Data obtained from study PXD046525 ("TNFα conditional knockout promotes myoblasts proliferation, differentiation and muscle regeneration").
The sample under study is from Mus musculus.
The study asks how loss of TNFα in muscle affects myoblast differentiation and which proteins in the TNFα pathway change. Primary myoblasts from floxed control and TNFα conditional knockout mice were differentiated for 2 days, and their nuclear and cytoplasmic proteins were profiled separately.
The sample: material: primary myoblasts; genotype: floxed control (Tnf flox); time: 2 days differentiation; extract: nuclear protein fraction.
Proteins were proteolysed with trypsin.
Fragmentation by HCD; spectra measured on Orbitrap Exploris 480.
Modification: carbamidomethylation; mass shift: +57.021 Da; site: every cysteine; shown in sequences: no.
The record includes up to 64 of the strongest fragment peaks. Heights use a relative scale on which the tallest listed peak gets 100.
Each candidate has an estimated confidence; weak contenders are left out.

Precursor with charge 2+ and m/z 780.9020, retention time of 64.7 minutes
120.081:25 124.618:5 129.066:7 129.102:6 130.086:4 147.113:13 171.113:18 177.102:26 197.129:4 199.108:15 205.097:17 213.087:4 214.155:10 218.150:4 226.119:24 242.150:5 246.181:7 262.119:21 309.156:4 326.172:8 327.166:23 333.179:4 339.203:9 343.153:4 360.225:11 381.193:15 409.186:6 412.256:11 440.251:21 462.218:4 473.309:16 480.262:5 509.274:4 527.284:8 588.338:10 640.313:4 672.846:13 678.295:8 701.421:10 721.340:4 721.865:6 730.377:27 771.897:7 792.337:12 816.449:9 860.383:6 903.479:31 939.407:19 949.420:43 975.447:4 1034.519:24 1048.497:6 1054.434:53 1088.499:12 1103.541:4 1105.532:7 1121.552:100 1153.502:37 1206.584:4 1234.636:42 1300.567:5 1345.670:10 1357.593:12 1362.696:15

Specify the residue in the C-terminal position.
Lysine (K)

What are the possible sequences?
{"TPQISMSDIDLNVK": "99%"}

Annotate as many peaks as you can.
129.102 is y1-H2O, 130.086 is y1-NH3, 147.113 is y1, 171.113 is a2, 199.108 is b2, 214.155 is internal-QI-CO, 226.119 is internal-PQ, 242.150 is internal-QI, 246.181 is y2, 309.156 is b3-H2O, 327.166 is b3, 339.203 is internal-PQI, 360.225 is y3, 412.256 is a4, 440.251 is b4, 473.309 is y4, 509.274 is b5-H2O, 527.284 is b5, 588.338 is y5, 640.313 is b6-H2O, 672.846 is y12-H2O(2+), 701.421 is y6, 721.865 is y13-NH3(2+), 730.377 is y13(2+), 771.897 is p-H2O(2+), 816.449 is y7, 860.383 is b8, 903.479 is y8, 1034.519 is y9, 1088.499 is b10, 1103.541 is y10-H2O, 1121.552 is y10, 1234.636 is y11, 1345.670 is y12-NH3, 1362.696 is y12
Looks chimeric with: GFGFVDFNSEEDAK, 2+, precursor 781.34. Ions: 205.097 is b2, 218.150 is y2, 262.119 is b3, 333.179 is y3, 409.186 is b4, 462.218 is y4, 678.295 is y6, 792.337 is y7, 939.407 is y8, 1054.434 is y9, 1153.502 is y10, 1300.567 is y11, 1357.593 is y12